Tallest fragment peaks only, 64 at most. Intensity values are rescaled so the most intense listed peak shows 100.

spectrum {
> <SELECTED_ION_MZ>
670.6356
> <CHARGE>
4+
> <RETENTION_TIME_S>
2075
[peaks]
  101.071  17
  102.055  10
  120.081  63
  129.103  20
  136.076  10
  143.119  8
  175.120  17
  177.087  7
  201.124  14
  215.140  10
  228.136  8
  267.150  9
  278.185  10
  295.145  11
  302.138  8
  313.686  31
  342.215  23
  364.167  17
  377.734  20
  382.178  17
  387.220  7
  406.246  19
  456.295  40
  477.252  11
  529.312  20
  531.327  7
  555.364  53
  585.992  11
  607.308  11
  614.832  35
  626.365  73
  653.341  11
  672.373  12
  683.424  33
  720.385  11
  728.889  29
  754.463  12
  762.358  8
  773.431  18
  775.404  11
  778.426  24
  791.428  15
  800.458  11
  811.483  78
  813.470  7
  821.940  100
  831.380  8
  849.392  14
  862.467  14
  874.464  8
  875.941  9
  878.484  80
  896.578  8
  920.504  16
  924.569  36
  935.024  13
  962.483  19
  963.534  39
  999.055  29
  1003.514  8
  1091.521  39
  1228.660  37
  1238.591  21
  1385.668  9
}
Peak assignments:
* 821.940 = y14^2
* 878.484 = y15^2
* 811.483 = b8
* 555.364 = b5
* 456.295 = b4
* 963.534 = y17^2
* 1228.660 = y10
* 924.569 = b9
* 614.832 = y10^2
* 683.424 = b6
* 728.889 = y12^2
* 999.055 = y18^2
* 778.426 = y13^2
* 342.215 = b6^2
* 377.734 = b7^2
* 406.246 = b8^2
* 101.071 = imm. Q
* 175.120 = y1
* 201.124 = internal-LS
* 935.024 = y16^2
* 754.463 = b7
* 775.404 = y6
* 585.992 = y15^3
* 102.055 = imm. E
* 278.185 = b5^2
* 896.578 = a9
* 302.138 = internal-SVD
* 228.136 = internal-VQ
* 874.464 = y7
* 1003.514 = y8
* 531.327 = y4
Candidates:
  RSVLVQAGILSVDLPKEVEDEVKR [very high]
Elemental formula: C117H203N33O38
Cleavages seen: 15 of 23
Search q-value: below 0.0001
Source protein: Phosphoenolpyruvate synthase (DVU_1833, Q72B07)
Residues: 162-185

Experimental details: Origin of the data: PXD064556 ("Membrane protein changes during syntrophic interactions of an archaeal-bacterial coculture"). Organisms in this study: Nitratidesulfovibrio vulgaris str. Hildenborough and Methanococcus maripaludis S2. Experimental condition: material: whole cells; medium: CCMA medium, anaerobic, 37 °C; time: stationary phase. Enzyme: trypsin. The instrument was Orbitrap Exploris 480, and the fragmentation method was HCD.